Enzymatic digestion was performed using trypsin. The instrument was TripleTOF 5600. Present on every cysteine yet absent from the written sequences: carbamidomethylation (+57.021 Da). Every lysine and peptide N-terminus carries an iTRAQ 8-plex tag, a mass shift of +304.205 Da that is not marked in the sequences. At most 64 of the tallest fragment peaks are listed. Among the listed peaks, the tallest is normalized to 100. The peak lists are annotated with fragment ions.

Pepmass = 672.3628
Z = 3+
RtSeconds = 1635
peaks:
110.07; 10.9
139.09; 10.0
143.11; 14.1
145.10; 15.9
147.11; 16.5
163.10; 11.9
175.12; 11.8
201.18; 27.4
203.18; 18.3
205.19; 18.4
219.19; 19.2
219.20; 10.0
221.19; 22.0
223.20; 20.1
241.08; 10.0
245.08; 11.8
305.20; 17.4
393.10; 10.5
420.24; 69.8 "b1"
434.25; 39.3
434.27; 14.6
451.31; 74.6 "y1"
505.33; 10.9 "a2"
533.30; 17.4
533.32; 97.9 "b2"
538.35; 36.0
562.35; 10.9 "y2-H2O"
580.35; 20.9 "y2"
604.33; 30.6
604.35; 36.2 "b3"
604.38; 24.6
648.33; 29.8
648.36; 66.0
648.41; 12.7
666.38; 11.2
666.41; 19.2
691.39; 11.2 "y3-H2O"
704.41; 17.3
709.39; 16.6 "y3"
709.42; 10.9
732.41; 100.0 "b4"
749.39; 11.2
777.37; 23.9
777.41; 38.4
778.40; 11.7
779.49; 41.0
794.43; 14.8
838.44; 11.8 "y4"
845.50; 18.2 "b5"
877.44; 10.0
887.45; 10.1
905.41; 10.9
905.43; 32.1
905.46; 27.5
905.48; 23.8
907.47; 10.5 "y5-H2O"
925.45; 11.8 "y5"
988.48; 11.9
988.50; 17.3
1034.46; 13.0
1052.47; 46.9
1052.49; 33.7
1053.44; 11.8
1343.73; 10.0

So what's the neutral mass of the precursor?
Evaluating 3 × (m/z − 1.00728) gives 2014.067 Da.

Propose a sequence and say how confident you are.
- DIAQLSGTSEEEK | confident, 99%

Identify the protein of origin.
Regulator of microtubule dynamics protein 1 (RMDN1, A0ABI7YKP8), residues 130 to 142.

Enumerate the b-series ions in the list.
b1, b2, b3, b4 and b5.